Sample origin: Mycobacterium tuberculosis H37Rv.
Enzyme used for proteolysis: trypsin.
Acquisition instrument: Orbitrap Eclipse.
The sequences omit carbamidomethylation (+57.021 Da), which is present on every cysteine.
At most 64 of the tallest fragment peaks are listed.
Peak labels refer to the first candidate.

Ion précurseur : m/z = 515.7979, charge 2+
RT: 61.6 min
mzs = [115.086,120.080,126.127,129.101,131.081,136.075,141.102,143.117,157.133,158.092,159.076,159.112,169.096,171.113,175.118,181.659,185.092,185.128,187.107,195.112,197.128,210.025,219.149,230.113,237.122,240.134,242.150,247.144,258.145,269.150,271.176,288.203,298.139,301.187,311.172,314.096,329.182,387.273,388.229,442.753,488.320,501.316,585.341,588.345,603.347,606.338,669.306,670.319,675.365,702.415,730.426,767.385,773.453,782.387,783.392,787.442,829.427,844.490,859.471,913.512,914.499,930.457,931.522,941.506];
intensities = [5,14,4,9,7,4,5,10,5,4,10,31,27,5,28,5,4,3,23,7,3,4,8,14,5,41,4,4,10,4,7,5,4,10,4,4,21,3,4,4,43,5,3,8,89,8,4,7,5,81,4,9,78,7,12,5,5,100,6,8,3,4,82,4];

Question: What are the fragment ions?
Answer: y1 +R 175.118, y2 +L 288.203, y3 +V 387.273, y4 +T 488.320, y5 +D 603.347, y6 +V 702.415, y7 +A 773.453, y8 +A 844.490, y9 +S 931.522, b2 +VS 187.107, b3 +A 258.145, b4 +A 329.182, y1-NH3 158.092, y2-NH3 271.176, y5-H2O 585.341, y9-H2O 913.512, y9-NH3 914.499, b2-H2O 169.096, b3-H2O 240.134, b4-H2O 311.172, a2 159.112, a4 301.187, int SA-CO 131.081, int AV-CO 143.117, int SA 159.076, int AV 171.113, int SAA 230.113, int AAV 242.150

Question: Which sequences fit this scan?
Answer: VSAAVDTVLR (prob. 99%)

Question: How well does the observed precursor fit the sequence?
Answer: From the calculated m/z, 515.7982, an error of -0.6 ppm follows.

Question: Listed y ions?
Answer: y1, y2, y3, y4, y5, y6, y7, y8 and y9.

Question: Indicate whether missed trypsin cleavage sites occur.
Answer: None were missed.